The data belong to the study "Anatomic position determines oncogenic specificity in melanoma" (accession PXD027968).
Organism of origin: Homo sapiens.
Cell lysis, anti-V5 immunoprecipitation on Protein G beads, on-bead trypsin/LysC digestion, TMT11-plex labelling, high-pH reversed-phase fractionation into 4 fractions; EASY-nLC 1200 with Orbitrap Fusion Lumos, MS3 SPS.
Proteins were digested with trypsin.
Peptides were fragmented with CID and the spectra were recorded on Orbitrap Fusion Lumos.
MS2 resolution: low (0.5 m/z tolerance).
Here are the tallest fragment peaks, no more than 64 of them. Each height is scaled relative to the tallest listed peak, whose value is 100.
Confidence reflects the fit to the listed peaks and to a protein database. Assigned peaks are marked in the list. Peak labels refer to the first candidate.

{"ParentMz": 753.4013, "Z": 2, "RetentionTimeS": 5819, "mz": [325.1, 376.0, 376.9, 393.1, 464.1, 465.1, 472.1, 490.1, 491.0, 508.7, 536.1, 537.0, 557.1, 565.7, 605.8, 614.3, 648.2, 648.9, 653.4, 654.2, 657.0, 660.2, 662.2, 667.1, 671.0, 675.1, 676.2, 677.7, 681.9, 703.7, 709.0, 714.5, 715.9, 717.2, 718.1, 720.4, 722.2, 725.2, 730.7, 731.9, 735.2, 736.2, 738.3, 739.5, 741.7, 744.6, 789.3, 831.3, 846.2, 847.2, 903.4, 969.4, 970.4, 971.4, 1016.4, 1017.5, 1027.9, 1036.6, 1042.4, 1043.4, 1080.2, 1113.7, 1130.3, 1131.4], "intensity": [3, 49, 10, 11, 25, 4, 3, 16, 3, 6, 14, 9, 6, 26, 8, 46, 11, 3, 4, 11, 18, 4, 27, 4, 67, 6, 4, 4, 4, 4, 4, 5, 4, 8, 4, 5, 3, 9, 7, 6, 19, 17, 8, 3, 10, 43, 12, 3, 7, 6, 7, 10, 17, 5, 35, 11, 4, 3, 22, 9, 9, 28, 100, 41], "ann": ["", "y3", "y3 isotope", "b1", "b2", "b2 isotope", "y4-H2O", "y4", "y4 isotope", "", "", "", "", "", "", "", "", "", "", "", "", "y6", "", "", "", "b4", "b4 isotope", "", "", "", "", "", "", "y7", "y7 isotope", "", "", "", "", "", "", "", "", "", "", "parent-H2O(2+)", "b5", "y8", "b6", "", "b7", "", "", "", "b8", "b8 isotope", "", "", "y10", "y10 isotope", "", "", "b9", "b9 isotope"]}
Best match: (+229.16)-YAPNNGGLNPLF
Certainty: 99%
Not ruled out: none close
Elemental formula: C67[13C]4H105N16[15N]O19
Theoretical neutral mass: 1504.7877 Da
Precursor mass error: +0.2 ppm
Bond coverage: 8 of 11
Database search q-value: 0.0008
Source protein: Trinucleotide repeat-containing gene 6A protein (TNRC6A, Q8NDV7)
Cleavage: one end was not made by the enzyme
Order not shown by the fragments: P3-N4, P10-F12